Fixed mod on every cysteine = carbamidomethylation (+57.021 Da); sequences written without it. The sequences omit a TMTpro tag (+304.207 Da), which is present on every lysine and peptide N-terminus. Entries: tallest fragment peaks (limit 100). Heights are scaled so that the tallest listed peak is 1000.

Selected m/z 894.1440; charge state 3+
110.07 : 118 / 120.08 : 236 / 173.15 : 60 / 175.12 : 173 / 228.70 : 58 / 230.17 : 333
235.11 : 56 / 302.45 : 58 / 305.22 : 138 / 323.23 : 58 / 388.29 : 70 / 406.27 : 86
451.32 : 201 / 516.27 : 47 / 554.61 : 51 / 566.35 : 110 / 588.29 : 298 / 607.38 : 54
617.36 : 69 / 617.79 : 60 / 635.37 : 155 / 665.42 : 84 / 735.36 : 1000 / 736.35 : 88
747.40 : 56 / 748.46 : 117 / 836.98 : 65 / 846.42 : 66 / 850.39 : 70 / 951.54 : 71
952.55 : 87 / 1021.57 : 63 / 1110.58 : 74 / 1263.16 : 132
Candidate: TAGTICLETFKDFPQMGR (prob. 0.90)
Calculated mass: 2679.4010 Da
Bonds covered: 8 of 17
Stretches of unproven order: A2-T4, C6-L7, E8-K11, P14-G17
Ions assigned: 735.36 = y6, 588.29 = y5, 120.08 = imm F, 175.12 = y1, 635.37 = b4, 305.22 = whole tag, 748.46 = b5, 406.27 = b1, 850.39 = y7, 617.36 = b4-H2O, 1021.57 = b7

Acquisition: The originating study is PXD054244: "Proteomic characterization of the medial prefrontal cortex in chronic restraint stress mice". The sample under study is from Mus musculus. Sample conditions: material: medial prefrontal cortex. The protease used was trypsin. Instrument: Orbitrap Fusion Lumos.